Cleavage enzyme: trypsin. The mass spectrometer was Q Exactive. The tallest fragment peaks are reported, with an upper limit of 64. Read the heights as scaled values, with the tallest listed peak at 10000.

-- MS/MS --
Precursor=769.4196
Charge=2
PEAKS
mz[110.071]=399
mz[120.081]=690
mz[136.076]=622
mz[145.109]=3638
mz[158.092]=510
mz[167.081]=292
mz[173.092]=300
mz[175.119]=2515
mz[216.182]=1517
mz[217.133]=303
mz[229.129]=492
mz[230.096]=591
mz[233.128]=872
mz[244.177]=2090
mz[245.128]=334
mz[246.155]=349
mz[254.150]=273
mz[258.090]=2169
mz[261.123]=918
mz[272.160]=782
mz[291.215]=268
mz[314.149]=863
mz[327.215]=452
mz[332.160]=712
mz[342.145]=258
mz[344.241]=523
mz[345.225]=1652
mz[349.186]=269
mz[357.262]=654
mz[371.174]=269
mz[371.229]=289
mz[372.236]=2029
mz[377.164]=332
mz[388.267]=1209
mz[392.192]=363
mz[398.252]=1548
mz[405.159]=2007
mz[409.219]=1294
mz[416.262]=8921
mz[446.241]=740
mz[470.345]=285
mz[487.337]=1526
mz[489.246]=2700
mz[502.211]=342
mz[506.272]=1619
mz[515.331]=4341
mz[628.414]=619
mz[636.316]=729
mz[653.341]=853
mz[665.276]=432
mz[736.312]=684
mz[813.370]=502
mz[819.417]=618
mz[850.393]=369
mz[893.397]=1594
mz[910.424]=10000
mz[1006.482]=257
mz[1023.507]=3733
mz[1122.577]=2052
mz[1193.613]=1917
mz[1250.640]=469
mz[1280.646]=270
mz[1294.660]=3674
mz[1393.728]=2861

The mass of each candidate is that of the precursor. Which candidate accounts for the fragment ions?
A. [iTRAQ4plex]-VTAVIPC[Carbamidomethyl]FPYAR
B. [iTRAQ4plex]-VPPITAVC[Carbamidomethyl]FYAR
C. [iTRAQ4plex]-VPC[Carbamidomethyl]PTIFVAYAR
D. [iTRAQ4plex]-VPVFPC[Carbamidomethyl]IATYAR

A; [iTRAQ4plex]-VTAVIPC[Carbamidomethyl]FPYAR. b and y ions with a match: 16 for A, 5 for B, 5 for C and 5 for D.

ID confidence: very strong
Marked peaks:
120.08,imm. F
136.08,imm. Y
145.11,whole tag
158.09,y1-17
173.09,int TA
175.12,y1
216.18,a1
217.13,int FP-28
229.13,y2-17
230.10,int PC[Carbamidomethyl]-28
233.13,int PY-28
244.18,b1
245.13,int FP
246.16,y2
254.15,int TAV-18
258.09,int PC[Carbamidomethyl]
261.12,int PY
272.16,int TAV
327.22,b2-18
332.16,int PYA
345.23,b2
371.17,int IPC[Carbamidomethyl]
388.27,a3
392.19,y3-17
398.25,b3-18
405.16,int PC[Carbamidomethyl]F
409.22,y3
416.26,b3
487.34,a4
489.25,y4-17
502.21,int PC[Carbamidomethyl]FP
506.27,y4
515.33,b4
628.41,b5
636.32,y5-17
653.34,y5
665.28,int PC[Carbamidomethyl]FPY
736.31,int PC[Carbamidomethyl]FPYA
813.37,y6
893.40,y7-17
910.42,y7
1006.48,y8-17
1023.51,y8
1122.58,y9
1193.61,y10
1294.66,y11